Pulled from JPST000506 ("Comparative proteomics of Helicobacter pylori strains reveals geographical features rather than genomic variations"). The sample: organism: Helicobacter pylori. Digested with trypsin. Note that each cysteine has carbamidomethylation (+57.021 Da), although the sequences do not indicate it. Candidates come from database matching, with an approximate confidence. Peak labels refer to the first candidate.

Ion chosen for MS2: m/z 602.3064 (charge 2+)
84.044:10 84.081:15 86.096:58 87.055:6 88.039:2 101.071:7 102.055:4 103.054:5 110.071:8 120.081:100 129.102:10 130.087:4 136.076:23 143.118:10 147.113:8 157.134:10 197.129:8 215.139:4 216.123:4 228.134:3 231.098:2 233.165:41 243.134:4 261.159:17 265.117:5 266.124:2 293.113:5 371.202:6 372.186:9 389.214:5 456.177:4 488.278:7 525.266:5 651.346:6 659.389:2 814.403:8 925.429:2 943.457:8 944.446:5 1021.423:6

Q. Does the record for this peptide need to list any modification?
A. Modifications to report: none.

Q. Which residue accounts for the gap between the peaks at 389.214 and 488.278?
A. Subtraction gives 99.064, which matches the residue mass of valine (V) (99.068).

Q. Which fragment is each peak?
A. 84.04 (Imm-E-H2O); 84.08 (Imm-K-NH3); 86.10 (Imm-L/I); 87.06 (Imm-N); 101.07 (Imm-Q); 102.06 (Imm-E); 120.08 (Imm-F); 129.10 (y1-H2O); 130.09 (y1-NH3); 136.08 (Imm-Y); 147.11 (y1); 215.14 (int LE-CO); 228.13 (int VQ); 233.17 (a2); 243.13 (int LE); 261.16 (b2); 265.12 (int EY-CO); 293.11 (int EY); 371.20 (y3-H2O); 389.21 (y3); 456.18 (int EYY); 488.28 (y4); 651.35 (y5); 814.40 (y6); 943.46 (b7)

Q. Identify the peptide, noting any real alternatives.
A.
1. FLEYYVQNK (confident)

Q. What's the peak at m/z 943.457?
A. The peak at m/z 943.457 comes from b7, that is, the first 7 residues (FLEYYVQ), charge 1+.

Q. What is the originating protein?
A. Sodium:calcium antiporter (BB406_05445, A0A2A6UUK0, Helicobacter pylori), residues 198 to 206 (shared; other genes: 10).